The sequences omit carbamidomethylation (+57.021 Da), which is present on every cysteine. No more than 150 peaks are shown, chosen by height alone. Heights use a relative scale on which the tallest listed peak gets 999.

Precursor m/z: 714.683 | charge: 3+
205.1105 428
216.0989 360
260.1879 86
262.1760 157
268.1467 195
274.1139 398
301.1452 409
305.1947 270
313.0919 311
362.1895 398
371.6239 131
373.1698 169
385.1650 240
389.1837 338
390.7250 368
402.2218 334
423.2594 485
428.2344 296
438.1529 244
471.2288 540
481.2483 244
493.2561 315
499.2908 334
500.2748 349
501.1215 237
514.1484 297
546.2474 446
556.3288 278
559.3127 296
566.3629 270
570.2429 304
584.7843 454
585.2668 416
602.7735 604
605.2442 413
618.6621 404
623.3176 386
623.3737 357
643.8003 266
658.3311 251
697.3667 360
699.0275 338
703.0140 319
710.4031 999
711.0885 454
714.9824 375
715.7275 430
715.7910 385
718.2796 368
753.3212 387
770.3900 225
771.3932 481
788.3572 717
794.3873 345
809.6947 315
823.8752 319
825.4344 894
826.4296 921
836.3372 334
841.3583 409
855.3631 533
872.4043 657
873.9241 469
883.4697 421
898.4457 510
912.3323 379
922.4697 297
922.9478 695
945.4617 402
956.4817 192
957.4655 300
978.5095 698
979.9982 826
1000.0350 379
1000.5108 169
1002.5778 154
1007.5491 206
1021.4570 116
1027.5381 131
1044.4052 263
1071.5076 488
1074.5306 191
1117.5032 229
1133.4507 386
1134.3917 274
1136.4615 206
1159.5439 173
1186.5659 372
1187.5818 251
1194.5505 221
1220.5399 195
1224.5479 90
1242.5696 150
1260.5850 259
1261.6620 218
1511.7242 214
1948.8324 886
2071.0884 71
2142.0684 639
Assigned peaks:
y3+: 423.2594
y5+: 623.3737
y6+: 710.4031
y7+: 825.4344
y8+: 956.4817
y9+: 1071.5076
y15++: 872.4043
y17++: 978.5095
b6+: 623.3176
b7+: 770.3900
b8+: 883.4697
b11+: 1186.5659
y4-NH3+: 493.2561
y11-NH3+: 1242.5696
b11-H2O++: 584.7843
Peptide: GELVSHFLTSDMDSLSYLK [0.99]
Calculated mass: 2141.0351 Da
Matched intensity: 20%
Bonds covered: 11 of 18
From protein: Transport and Golgi organization 2 homolog (Tango2, P54797)
Protein positions: 89-107
Protein's organism: Mus musculus
Residues the ladder does not order: G1-E2, L3-V4, S5-H6, T9-S10, L15-S16, Y17-K19

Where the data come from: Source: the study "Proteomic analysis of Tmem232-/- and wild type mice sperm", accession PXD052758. Species sampled: Mus musculus. Conditions of this sample: material: sperm from caudal epididymis; time: 8 weeks old; multiplexed genotypes: Tmem232 knockout and wild type. Protein cleavage by trypsin. Instrument = timsTOF Pro. Processing: isotope clusters collapsed and converted to charge 1; other peaks left as measured.